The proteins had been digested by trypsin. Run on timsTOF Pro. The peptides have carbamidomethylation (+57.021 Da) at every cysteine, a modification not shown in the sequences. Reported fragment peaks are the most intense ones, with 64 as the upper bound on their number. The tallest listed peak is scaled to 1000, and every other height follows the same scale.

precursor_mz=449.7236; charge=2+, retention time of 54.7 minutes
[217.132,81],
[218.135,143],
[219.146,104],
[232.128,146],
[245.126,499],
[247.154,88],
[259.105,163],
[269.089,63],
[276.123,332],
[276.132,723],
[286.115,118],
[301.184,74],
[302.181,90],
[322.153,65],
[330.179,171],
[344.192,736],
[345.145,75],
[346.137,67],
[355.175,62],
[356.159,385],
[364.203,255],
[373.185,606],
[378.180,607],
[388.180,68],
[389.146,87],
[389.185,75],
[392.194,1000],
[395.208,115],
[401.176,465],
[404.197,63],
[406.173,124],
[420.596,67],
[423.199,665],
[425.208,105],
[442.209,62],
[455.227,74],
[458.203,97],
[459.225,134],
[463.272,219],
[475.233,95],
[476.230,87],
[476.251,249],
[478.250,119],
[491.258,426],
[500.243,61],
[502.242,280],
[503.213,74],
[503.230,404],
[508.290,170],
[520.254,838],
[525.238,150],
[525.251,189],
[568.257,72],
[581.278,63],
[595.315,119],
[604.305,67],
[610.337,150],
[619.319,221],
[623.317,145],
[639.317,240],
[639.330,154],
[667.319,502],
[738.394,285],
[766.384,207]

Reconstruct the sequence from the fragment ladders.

A precursor at m/z 449.7236 with charge 2+ means a neutral mass of 897.433 Da.

y ladder, read from the C-terminal end, beginning with water plus a proton (19.018):
y2 232.128: +213.110 = possibly G + R, or N + V (order not shown)
y4 476.251: +244.123 = possibly F + P, or L/I + M (order not shown)
y5 623.317: +147.066 = F
From the last y ion to the intact peptide (MH+): 275.12 = possibly F + Q, or K + M(+15.99) (order not shown)

b series, reading in from the N-terminus, initial value a proton (1.007):
b2 276.132: +275.125 = possibly F + Q, or K + M(+15.99) (order not shown)
b3 423.199: +147.067 = F
b4 520.254: +97.055 = P
b5 667.319: +147.065 = F
b6 766.384: +99.065 = V
Delta (MH+ - H2O - last b): 114.05 = N

These singly charged ions give only part of the sequence: [275.125 Da]FPFVN.

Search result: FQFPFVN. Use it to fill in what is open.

FQ weighs 275.127, for the gap of 275.125.
Calculated mass 897.438 Da; observed 897.433 Da.

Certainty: 95%
Peaks accounted for:
y2 232.128
b2-NH3 259.105
b2 276.132
internal-PFV 344.192
internal-QFP 373.185
internal-FPF 392.194
a3 395.208
b3-NH3 406.173
b3 423.199
y4-NH3 459.225
y4 476.251
internal-FPFV 491.258
b4-H2O 502.242
b4-NH3 503.230
b4 520.254
y5 623.317
b5 667.319
a6 738.394
b6 766.384